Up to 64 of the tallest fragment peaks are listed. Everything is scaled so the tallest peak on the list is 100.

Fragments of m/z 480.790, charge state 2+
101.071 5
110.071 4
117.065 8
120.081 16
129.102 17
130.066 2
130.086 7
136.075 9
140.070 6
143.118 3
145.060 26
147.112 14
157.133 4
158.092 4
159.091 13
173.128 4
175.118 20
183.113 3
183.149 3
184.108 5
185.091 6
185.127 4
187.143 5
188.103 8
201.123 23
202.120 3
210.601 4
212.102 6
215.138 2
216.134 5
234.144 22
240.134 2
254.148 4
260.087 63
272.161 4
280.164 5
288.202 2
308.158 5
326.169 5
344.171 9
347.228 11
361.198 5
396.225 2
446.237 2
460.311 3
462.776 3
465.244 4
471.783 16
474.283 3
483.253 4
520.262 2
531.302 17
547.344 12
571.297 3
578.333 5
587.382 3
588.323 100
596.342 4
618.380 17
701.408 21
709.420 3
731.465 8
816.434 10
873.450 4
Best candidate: QTLASILSK
Chance of being right: 99%
PTMs: none | Intensity explained: 28% | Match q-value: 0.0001
Fragment annotation:
234.14  y2
129.10  y1-H2O
618.38  y6
471.78  precursor-H2O^2
147.11  y1
547.34  y5
347.23  y3
731.47  y7
130.09  y1-NH3
212.10  b2-H2O
326.17  b3-NH3
101.07  a1
216.13  y2-H2O
254.15  int. LAS-H2O
483.25  b5-H2O
596.34  b6-H2O
272.16  int. LAS
460.31  y4
202.12  a2
709.42  b7-H2O
396.23  b4-H2O
Another precursor seems to contribute: SGDIGGLWR [z=2] - b2 145.06, y1 175.12, b3 260.09, y2 361.20, y3 474.28, y4 531.30, y5 588.32, y6 701.41, y7 816.43, y8 873.45

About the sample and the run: Peptides were produced with trypsin as the protease. MS used: Q Exactive HF.